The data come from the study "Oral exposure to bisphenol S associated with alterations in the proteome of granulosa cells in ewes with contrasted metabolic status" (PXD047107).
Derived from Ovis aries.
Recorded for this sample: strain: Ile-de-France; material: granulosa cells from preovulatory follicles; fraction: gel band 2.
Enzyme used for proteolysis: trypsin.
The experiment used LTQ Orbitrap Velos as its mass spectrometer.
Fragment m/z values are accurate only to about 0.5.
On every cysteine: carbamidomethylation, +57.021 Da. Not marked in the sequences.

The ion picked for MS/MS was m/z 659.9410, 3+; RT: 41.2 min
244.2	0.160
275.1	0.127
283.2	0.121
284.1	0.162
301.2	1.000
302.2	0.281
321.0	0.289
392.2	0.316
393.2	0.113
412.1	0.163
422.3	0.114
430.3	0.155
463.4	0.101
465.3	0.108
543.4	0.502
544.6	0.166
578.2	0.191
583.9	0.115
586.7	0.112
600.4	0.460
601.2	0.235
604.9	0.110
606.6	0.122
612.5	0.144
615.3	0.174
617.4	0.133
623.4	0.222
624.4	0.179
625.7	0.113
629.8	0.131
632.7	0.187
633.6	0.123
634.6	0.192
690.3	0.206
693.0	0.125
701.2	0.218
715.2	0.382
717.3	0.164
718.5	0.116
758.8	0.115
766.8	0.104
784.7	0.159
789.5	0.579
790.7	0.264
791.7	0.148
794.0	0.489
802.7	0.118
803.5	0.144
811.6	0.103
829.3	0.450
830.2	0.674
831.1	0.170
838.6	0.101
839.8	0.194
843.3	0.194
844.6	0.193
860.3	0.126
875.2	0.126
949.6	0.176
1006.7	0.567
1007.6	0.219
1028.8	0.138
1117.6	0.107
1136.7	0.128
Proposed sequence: CCAADDKEGCFVLEGPK with a sodium ion in place of a proton (+21.982 Da) (unlocalised)
Assignment confidence: high, 90%
Close rivals: none
Neutral mass: 1976.801 Da
Fragment ions:
| m/z | ion |
|---|---|
| 244.2 | y2 |
| 283.2 | y3-H2O |
| 301.2 | y3 |
| 321.0 | b2 |
| 392.2 | b3 |
| 393.2 | b3 isotope |
| 422.3 | b7 2+ or y11 3+ |
| 430.3 | y4 |
| 543.4 | y5 |
| 544.6 | y5 isotope |
| 578.2 | b5 |
| 701.2 | y12 2+ |
| 715.2 | b6 |
| 718.5 | b12 2+ |
| 789.5 | y7 |
| 794.0 | y14 2+ |
| 829.3 | y15 2+ |
| 843.3 | b7 |
| 949.6 | y8 |
| 1006.7 | y9 |
| 1007.6 | y9 isotope |